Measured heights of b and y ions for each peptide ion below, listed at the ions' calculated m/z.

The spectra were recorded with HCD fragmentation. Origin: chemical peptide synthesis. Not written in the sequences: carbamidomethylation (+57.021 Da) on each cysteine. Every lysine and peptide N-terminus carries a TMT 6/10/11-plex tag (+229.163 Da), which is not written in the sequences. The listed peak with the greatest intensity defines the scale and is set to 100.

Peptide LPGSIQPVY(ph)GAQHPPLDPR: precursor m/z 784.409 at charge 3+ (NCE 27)
• 175.119  2 (y1)
• 272.172  100 (y2)
• 343.254  8 (b1)
• 584.361  1 (b4)
• 694.388  7 (y6)
• 697.445  2 (b5)
• 763.861  3 (y13^2+)
• 825.503  7 (b6)
• 829.419  9 (b13^2+)
• 983.013  1 (b16^2+)
• 1004.986  2 (y18^2+)
• 1040.527  84 (b17^2+)
• 1520.771  1 (b12)
• 1657.830  1 (b13)

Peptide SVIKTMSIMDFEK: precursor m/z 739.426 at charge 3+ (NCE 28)
• 317.202  8 (b1)
• 376.276  46 (y1)
• 416.271  8 (b2)
• 443.810  15 (b4^2+)
• 494.334  15 (b5^2+)
• 505.318  15 (y2)
• 559.854  46 (b6^2+)
• 603.370  46 (b7^2+)
• 652.387  62 (y3)
• 659.912  62 (b8^2+)
• 725.432  62 (b9^2+)
• 767.414  31 (y4)
• 782.946  100 (b10^2+)
• 844.462  8 (y10^2+)
• 856.480  15 (b11^2+)
• 898.454  23 (y5)
• 901.004  8 (y11^2+)
• 921.001  15 (b12^2+)
• 1098.570  8 (y7)

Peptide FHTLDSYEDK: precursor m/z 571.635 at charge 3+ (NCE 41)
• 246.155  1 (y2^2+)
• 257.652  72 (b2^2+)
• 308.176  68 (b3^2+)
• 364.718  5 (b4^2+)
• 376.276  100 (y1)
• 377.239  71 (b1)
• 422.232  40 (b5^2+)
• 465.748  7 (b6^2+)
• 491.303  65 (y2)
• 514.298  95 (b2)
• 615.345  32 (b3)
• 620.345  63 (y3)
• 728.429  5 (b4)
• 783.409  14 (y4)
• 843.456  16 (b5)
• 870.441  12 (y5)
• 930.488  3 (b6)
• 985.468  11 (y6)
• 1098.552  1 (y7)

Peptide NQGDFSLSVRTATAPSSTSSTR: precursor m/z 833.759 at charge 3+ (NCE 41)
• 175.119  97 (y1)
• 276.167  13 (y2)
• 344.213  40 (b1)
• 363.199  12 (y3)
• 447.220  10 (y9^2+)
• 450.231  15 (y4)
• 472.272  21 (b2)
• 529.293  11 (b3)
• 551.278  8 (y5)
• 638.310  10 (y6)
• 644.320  100 (b4)
• 667.357  13 (b10^2+)
• 711.371  6 (y14^2+)
• 725.342  17 (y7)
• 753.399  9 (b12^2+)
• 754.887  5 (y15^2+)
• 791.389  32 (b5)
• 803.923  21 (b13^2+)
• 811.429  5 (y16^2+)
• 822.395  70 (y8)
• 839.442  28 (b14^2+)
• 854.945  6 (y17^2+)
• 878.421  47 (b6)
• 893.432  29 (y9)
• 928.479  46 (y18^2+)
• 931.484  14 (b16^2+)
• 975.000  5 (b17^2+)
• 991.505  23 (b7)
• 994.480  28 (y10)
• 1014.503  12 (y20^2+)
• 1065.517  26 (y11)
• 1078.537  25 (b8)
• 1166.565  28 (y12)
• 1177.605  7 (b9)

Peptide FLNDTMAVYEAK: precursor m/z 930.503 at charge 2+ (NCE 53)
• 376.276  17 (y1)
• 377.239  100 (b1)
• 447.313  15 (y2)
• 490.323  22 (b2)
• 576.355  8 (y3)
• 604.366  16 (b3)
• 719.393  67 (b4)
• 739.419  2 (y4)
• 820.440  17 (b5)
• 951.481  7 (b6)
• 1022.518  2 (b7)

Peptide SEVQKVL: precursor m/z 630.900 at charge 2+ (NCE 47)
• 231.170  13 (y2)
• 317.202  32 (b1)
• 446.245  100 (b2)
• 515.818  14 (b5^2+)
• 545.313  47 (b3)
• 588.428  14 (y3)
• 673.372  39 (b4)
• 716.487  9 (y4)
• 815.555  5 (y5)
• 944.598  6 (y6)

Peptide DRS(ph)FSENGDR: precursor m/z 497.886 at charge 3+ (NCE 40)
• 175.119  100 (y1)
• 251.153  35 (b2^2+)
• 334.652  8 (b3^2+)
• 345.197  33 (b1)
• 347.167  13 (y3)
• 451.702  5 (b5^2+)
• 461.210  33 (y4)
• 501.298  4 (b2)
• 573.245  6 (b7^2+)
• 590.253  15 (y5)
• 659.269  7 (b9^2+)
• 677.285  17 (y6)
• 824.353  9 (y7)

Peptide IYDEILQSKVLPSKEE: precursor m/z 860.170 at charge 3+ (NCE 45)
• 343.254  88 (b1)
• 409.727  2 (y5^2+)
• 506.318  23 (b2)
• 621.345  100 (b3)
• 634.361  12 (y3)
• 721.393  14 (y4)
• 737.948  1 (y9^2+)
• 750.387  91 (b4)
• 774.956  12 (b9^2+)
• 818.446  72 (y5)
• 824.490  4 (b10^2+)
• 863.471  40 (b5)
• 881.032  2 (b11^2+)
• 931.530  16 (y6)
• 976.555  17 (b6)
• 1030.598  4 (y7)
• 1104.614  13 (b7)
• 1191.646  5 (b8)

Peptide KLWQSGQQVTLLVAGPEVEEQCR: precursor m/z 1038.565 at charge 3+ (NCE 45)
• 175.119  28 (y1)
• 294.218  10 (b1^2+)
• 335.150  12 (y2)
• 350.760  15 (b2^2+)
• 443.799  23 (b3^2+)
• 463.208  25 (y3)
• 507.829  49 (b4^2+)
• 551.345  30 (b5^2+)
• 579.855  39 (b6^2+)
• 587.428  54 (b1)
• 592.251  24 (y4)
• 643.885  100 (b7^2+)
• 700.512  26 (b2)
• 707.914  92 (b8^2+)
• 721.293  14 (y5)
• 757.448  20 (b9^2+)
• 807.972  8 (b10^2+)
• 820.362  23 (y6)
• 886.591  23 (b3)
• 949.404  4 (y7)
• 1014.650  27 (b4)
• 1046.457  16 (y8)
• 1101.682  13 (b5)
• 1103.479  26 (y9)
• 1147.667  4 (b17^2+)
• 1158.703  14 (b6)
• 1174.516  32 (y10)
• 1273.584  22 (y11)
• 1286.762  17 (b7)
• 1386.668  8 (y12)
• 1499.752  5 (y13)
• 1600.800  5 (y14)

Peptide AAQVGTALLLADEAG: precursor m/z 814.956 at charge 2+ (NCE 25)
• 391.146  8 (y4)
• 462.183  8 (y5)
• 500.303  8 (b3)
• 575.267  12 (y6)
• 599.371  19 (b4)
• 656.393  4 (b5)
• 688.351  4 (y7)
• 757.441  19 (b6)
• 828.478  54 (b7)
• 941.562  100 (b8)
• 1054.646  81 (b9)
• 1167.730  46 (b10)
• 1238.767  23 (b11)
• 1353.794  8 (b12)

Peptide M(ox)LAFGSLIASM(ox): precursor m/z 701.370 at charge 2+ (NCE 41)
• 166.053  100 (y1)
• 253.085  88 (y2)
• 324.122  12 (y3)
• 377.206  20 (b1)
• 490.290  25 (b2)
• 561.327  57 (b3)
• 708.395  19 (b4)
• 765.417  27 (b5)
• 852.449  81 (b6)
• 965.533  29 (b7)
• 1078.617  2 (b8)

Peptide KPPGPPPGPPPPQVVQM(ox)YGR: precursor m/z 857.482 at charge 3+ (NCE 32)
• 175.119  2 (y1)
• 232.140  1 (y2)
• 294.218  4 (b1^2+)
• 342.744  10 (b2^2+)
• 419.781  56 (b4^2+)
• 468.308  55 (b5^2+)
• 516.834  10 (b6^2+)
• 547.277  2 (y9^2+)
• 587.428  38 (b1)
• 593.871  100 (b8^2+)
• 595.803  11 (y10^2+)
• 642.397  12 (b9^2+)
• 644.329  10 (y11^2+)
• 684.481  3 (b2)
• 692.856  19 (y12^2+)
• 769.366  2 (y6)
• 769.893  3 (y14^2+)
• 818.419  18 (y15^2+)
• 838.555  23 (b4)
• 852.006  1 (b13^2+)
• 866.946  9 (y16^2+)
• 868.435  2 (y7)
• 895.456  2 (y17^2+)
• 901.540  2 (b14^2+)
• 935.608  3 (b5)
• 951.074  2 (b15^2+)
• 992.509  14 (y19^2+)
• 1093.546  6 (y9)
• 1186.735  16 (b8)
• 1190.599  12 (y10)
• 1198.664  1 (b19^2+)
• 1283.788  1 (b9)
• 1287.651  15 (y11)
• 1384.704  6 (y12)
• 1441.726  5 (y13)
• 1538.778  11 (y14)
• 1635.831  5 (y15)

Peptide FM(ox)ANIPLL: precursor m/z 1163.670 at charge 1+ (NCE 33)
• 342.239  10 (y3)
• 377.239  20 (b1)
• 455.323  1 (y4)
• 524.274  13 (b2)
• 595.311  12 (b3)
• 709.354  100 (b4)
• 822.438  70 (b5)
• 919.491  2 (b6)
• 1032.575  5 (b7)

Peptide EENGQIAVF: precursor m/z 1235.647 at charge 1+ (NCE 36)
• 359.213  26 (b1)
• 488.255  21 (b2)
• 602.298  19 (b3)
• 659.320  29 (b4)
• 787.378  100 (b5)
• 900.462  40 (b6)
• 971.500  31 (b7)